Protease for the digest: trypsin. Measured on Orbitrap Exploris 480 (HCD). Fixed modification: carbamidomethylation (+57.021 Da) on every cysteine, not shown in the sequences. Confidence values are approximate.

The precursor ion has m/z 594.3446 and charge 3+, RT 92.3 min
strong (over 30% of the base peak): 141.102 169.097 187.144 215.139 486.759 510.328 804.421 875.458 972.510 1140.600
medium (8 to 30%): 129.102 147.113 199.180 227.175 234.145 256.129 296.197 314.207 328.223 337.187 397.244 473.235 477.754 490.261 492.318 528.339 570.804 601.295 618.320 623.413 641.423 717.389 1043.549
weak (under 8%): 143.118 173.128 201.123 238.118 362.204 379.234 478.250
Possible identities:
1. TLLLSLPAPASVQQQSK	0.99
PTMs: none | Monoisotopic mass: 1780.0094 Da | Precursor mass error: +1.4 ppm | Bond coverage: 14 of 16 | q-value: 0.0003
Assigned peaks:
  187.144 a2
  972.510 y9
  486.759 y9++
  804.421 y7
  215.139 b2
  169.097 int. PA
  141.102 int. PA-CO
  1140.600 y11
  875.458 y8
  510.328 b5-H2O
  328.223 b3
  618.320 y5
  296.197 int. LLS-H2O
  717.389 y6
  227.175 int. LL
  623.413 b6-H2O
  601.295 y5-NH3
  477.754 y9-H2O++
  314.207 int. LLS
  1043.549 y10
  337.187 int. PAPA
  199.180 int. LL-CO
  490.261 y4
  234.145 y2
  641.423 b6
  570.804 y11++
  528.339 b5
  256.129 int. PAS
  147.113 y1
  129.102 y1-H2O
  473.235 y4-NH3
  379.234 int. LPAP
  201.123 int. LS
  173.128 int. LS-CO
  362.204 y3
  238.118 int. PAS-H2O
  478.250 y9-NH3++